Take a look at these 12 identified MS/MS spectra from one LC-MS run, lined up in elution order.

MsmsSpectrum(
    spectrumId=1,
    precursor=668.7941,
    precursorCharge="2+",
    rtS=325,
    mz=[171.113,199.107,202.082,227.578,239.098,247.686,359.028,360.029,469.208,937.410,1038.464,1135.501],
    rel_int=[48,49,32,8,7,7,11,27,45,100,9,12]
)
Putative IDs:
- SNPTPSDSSDTTK	90%
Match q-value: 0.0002
Protein's organism: Myxococcus xanthus
Peak assignments: y9 at 937.410, int PT at 199.107, int PT-CO at 171.113, y9++ at 469.208, b2 at 202.082, y11 at 1135.501, y10 at 1038.464

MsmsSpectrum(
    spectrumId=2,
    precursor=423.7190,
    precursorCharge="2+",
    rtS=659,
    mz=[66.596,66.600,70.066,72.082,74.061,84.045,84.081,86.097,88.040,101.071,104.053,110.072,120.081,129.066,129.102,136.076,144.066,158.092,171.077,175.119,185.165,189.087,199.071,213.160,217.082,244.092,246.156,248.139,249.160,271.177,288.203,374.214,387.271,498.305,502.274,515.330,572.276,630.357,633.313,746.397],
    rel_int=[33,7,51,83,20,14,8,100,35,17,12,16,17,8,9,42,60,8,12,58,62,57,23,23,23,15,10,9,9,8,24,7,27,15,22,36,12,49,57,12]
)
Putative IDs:
- DTDQVIR	99%
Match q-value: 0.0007
Protein's organism: Myxococcus xanthus
Peak assignments: L/I immonium at 86.097, V immonium at 72.082, int VI-CO at 185.165, y1 at 175.119, a2 at 189.087, y5 at 630.357, y4 at 515.330, a1 at 88.040, y3 at 387.271, y2 at 288.203, int VI at 213.160, b2-H2O at 199.071, b2 at 217.082, T immonium at 74.061, Q immonium at 101.071, y4-NH3 at 498.305, int DQ at 244.092, Q-NH3 immonium at 84.045, y2-NH3 at 271.177, y1-NH3 at 158.092

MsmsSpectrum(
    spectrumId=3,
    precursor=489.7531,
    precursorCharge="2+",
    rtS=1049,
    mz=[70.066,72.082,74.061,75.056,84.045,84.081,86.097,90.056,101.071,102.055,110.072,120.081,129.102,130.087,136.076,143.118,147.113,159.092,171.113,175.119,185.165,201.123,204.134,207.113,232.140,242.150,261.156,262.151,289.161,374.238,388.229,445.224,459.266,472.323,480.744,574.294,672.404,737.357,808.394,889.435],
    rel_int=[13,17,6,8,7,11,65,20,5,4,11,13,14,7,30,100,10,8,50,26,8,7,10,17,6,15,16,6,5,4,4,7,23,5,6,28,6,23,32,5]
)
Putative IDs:
- GIAYDAVNR	99%
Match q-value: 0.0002
Protein's organism: Myxococcus xanthus
Peak assignments: a2 at 143.118, L/I immonium at 86.097, b2 at 171.113, y7 at 808.394, Y immonium at 136.076, y5 at 574.294, y1 at 175.119, y4 at 459.266, y6 at 737.357, V immonium at 72.082, b3 at 242.150, precursor-H2O++ at 480.744, y2 at 289.161, y3 at 388.229

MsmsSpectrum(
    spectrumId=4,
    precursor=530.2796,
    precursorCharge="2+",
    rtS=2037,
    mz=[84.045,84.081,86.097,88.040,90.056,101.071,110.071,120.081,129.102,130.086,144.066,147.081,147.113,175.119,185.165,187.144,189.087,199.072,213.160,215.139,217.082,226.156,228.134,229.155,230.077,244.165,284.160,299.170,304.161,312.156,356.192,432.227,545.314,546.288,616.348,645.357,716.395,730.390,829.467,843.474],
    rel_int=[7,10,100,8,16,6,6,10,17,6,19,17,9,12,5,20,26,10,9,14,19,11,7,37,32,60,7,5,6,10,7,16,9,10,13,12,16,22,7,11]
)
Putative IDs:
- DTLNALGMPK	99%
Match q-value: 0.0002
Protein's organism: Myxococcus xanthus
Peak assignments: L/I immonium at 86.097, y2 at 244.165, a2 at 189.087, y7 at 730.390, int TL-CO at 187.144, b2 at 217.082, y1-H2O at 129.102, y4 at 432.227, int TL at 215.139, y6 at 616.348, y8 at 843.474, y2-H2O at 226.156, b2-H2O at 199.072, b3-H2O at 312.156, K-NH3 immonium at 84.081, y1 at 147.113, y5 at 545.314, a1 at 88.040, int LN at 228.134, int NALG at 356.192, y1-NH3 at 130.086, int LNA at 299.170

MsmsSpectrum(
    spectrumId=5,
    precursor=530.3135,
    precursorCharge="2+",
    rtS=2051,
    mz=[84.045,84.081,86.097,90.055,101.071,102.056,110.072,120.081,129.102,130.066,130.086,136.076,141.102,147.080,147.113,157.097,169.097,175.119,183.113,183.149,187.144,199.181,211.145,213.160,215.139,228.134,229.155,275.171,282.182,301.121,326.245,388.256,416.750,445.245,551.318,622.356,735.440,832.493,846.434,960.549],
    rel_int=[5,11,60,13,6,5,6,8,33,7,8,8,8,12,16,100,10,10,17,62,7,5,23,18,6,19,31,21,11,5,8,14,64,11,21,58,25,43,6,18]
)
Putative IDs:
- VGAPIAYIGAK	99%
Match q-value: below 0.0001
Protein's organism: Myxococcus xanthus
Peak assignments: b2 at 157.097, y8++ at 416.750, int PI-CO at 183.149, L/I immonium at 86.097, y6 at 622.356, y8 at 832.493, a2 at 129.102, y7 at 735.440, int PI at 211.145, y3 at 275.171, y5 at 551.318, b3 at 228.134, y10 at 960.549, y1 at 147.113, y4 at 388.256, K-NH3 immonium at 84.081, int API at 282.182, int PIAY at 445.245, int AP at 169.097, int AP-CO at 141.102, y1-NH3 at 130.086, Y immonium at 136.076

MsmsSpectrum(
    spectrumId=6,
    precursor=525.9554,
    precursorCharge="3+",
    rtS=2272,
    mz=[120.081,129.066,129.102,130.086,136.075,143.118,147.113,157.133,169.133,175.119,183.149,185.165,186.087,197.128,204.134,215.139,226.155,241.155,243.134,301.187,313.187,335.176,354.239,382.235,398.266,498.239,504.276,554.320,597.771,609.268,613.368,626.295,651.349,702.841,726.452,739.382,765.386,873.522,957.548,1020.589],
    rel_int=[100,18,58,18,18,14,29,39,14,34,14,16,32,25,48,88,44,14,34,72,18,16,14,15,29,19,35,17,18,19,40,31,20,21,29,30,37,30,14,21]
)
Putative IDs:
- LEGAGQFFLSPKPGK	99%
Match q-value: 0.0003
Protein's organism: Myxococcus xanthus
Peak assignments: F immonium at 120.081, a2 at 215.139, y3 at 301.187, y1-H2O at 129.102, y2 at 204.134, int PK at 226.155, y6 at 613.368, b2 at 243.134, int GQ at 186.087, y8 at 873.522, y1 at 147.113, y7 at 726.452, y9 at 1020.589, y1-NH3 at 130.086, int SPK at 313.187, int GA at 129.066

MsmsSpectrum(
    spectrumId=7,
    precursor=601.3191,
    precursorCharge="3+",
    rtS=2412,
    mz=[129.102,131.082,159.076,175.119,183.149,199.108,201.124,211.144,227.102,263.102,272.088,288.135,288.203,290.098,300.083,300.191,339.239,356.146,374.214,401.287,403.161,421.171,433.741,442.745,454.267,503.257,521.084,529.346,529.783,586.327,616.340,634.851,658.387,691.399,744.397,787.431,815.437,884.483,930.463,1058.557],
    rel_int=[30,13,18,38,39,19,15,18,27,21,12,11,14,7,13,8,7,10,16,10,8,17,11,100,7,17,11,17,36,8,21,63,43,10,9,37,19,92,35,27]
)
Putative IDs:
- GTFDIPIKDAQLEQAR	99%
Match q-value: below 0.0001
Protein's organism: Myxococcus xanthus
Peak assignments: y11++ at 634.851, y1 at 175.119, b10++ at 529.783, y8 at 930.463, b10 at 1058.557, y5 at 616.340, y7 at 815.437, b2 at 159.076, y4 at 503.257, b4 at 421.171, y3 at 374.214, a2 at 131.082, b3-H2O at 288.135, y12++ at 691.399, b7 at 744.397, b4-H2O at 403.161, y10++ at 586.327, int PIKD at 454.267, int PIK at 339.239

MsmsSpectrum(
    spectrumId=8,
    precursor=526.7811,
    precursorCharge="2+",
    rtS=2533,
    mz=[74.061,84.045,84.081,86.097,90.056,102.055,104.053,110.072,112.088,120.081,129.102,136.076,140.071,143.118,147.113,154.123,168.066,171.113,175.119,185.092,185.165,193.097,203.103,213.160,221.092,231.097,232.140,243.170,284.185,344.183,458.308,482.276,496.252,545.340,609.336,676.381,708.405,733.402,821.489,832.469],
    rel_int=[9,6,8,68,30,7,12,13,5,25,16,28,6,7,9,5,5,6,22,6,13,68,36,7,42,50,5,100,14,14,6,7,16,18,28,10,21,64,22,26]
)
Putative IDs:
- GYVGMSLLGR	99%
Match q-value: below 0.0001
Protein's organism: Myxococcus xanthus
Peak assignments: a2 at 193.097, L/I immonium at 86.097, y7 at 733.402, b2 at 221.092, Y immonium at 136.076, y8 at 832.469, y1 at 175.119, y5 at 545.340, M immonium at 104.053, y6 at 676.381, int LG-CO at 143.118, int LG at 171.113, y4 at 458.308, R-NH3 immonium at 112.088, y2 at 232.140

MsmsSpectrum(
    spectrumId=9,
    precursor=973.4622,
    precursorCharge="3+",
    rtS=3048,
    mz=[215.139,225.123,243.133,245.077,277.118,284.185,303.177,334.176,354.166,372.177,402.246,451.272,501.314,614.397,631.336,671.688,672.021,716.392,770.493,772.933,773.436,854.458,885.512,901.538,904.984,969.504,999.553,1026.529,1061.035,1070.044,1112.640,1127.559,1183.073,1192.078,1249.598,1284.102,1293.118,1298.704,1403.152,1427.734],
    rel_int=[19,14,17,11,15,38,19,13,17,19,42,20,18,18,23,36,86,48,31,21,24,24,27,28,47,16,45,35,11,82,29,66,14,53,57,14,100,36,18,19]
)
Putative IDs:
- LGYSDEDSNETYLGLSSADFAAAPLRR	99%
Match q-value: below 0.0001
Protein's organism: Myxococcus xanthus
Peak assignments: y24++ at 1293.118, y20++ at 1070.044, y21++ at 1127.559, y23++ at 1249.598, y22++ at 1192.078, y14++ at 716.392, y17++ at 904.984, y19++ at 1026.529, y8 at 901.538, y15++ 13C at 773.436, y16++ at 854.458, y12++ at 631.336, y15++ at 772.933, y8++ at 451.272, y26++ at 1403.152, y18++ at 969.504, y22-H2O++ at 1183.073, y24-H2O++ at 1284.102, b3 at 334.176, y20-H2O++ at 1061.035, int DE at 245.077

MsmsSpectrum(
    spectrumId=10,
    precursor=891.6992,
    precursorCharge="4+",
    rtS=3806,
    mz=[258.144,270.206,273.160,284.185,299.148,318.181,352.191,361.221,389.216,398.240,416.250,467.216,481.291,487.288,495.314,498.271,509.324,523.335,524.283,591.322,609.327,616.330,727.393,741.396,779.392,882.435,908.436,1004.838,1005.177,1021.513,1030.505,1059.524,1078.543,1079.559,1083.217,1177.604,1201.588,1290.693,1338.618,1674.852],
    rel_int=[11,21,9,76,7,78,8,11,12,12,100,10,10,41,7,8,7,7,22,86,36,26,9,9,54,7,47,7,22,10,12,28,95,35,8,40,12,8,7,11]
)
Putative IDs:
- FGLAYAFFNQEKDETKPTWIVGLEYEAPTAK	90%
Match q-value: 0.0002
Protein's organism: Myxococcus xanthus
Peak assignments: y4 at 416.250, y10 at 1078.543, b3 at 318.181, y7 at 779.392, y8 at 908.436, y5 at 487.288, y11 at 1177.604, y6 at 616.330, y26+++ 13C at 1005.177, y4-H2O at 398.240, b4 at 389.216, a4 at 361.221, int EK at 258.144, y9 at 1021.513, y12 at 1290.693, int PTWI at 498.271, y26+++ at 1004.838

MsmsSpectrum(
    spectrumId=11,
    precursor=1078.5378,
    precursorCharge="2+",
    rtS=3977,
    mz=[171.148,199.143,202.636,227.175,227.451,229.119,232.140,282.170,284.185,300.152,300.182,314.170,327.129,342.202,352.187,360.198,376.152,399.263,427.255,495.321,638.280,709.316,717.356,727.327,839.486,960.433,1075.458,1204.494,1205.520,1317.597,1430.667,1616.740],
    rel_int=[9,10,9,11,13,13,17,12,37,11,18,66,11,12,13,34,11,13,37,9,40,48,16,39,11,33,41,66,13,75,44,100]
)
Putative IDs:
- VVDLLGELLEDQDEEVQGR	99%
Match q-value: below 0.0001
Protein's organism: Myxococcus xanthus
Peak assignments: y14 at 1616.740, y11 at 1317.597, y10 at 1204.494, b3 at 314.170, y12 at 1430.667, y9 at 1075.458, b4 at 427.255, y3 at 360.198, y8 at 960.433, y2 at 232.140, y6 at 717.356, int DL at 229.119, int DLL at 342.202, int LL at 227.175, b8 at 839.486, b2 at 199.143, a2 at 171.148

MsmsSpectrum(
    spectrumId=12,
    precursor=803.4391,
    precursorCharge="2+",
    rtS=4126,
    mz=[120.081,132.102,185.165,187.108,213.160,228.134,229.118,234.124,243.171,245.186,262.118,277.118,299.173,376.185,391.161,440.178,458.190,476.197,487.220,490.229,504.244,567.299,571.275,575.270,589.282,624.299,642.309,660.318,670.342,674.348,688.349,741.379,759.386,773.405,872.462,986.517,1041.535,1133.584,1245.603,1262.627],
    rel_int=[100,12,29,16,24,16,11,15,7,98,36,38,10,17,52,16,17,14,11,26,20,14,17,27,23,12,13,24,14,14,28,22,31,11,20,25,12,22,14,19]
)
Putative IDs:
- VSTDTALALNFEVLL	99%
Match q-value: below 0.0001
Protein's organism: Myxococcus xanthus
Peak assignments: F immonium at 120.081, y2 at 245.186, int NFE at 391.161, int FE at 277.118, int NF at 262.118, b8 at 759.386, int VL-CO at 185.165, b7 at 688.349, b6 at 575.270, int NFEV at 490.229, b10 at 986.517, int VL at 213.160, b8-H2O at 741.379, b11 at 1133.584, int LNFE at 504.244, b12 at 1262.627, int FEV at 376.185, b2 at 187.108, int LN at 228.134, int NF-CO at 234.124, b12-NH3 at 1245.603, b7-H2O at 670.342, y1 at 132.102, int EV at 229.118, int ALN at 299.173

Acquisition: Organism(s): Myxococcus xanthus DK 1622. Experimental condition: strain: DK1622 derivative. The protein sample was treated with trypsin for digestion. These spectra were measured on Q Exactive.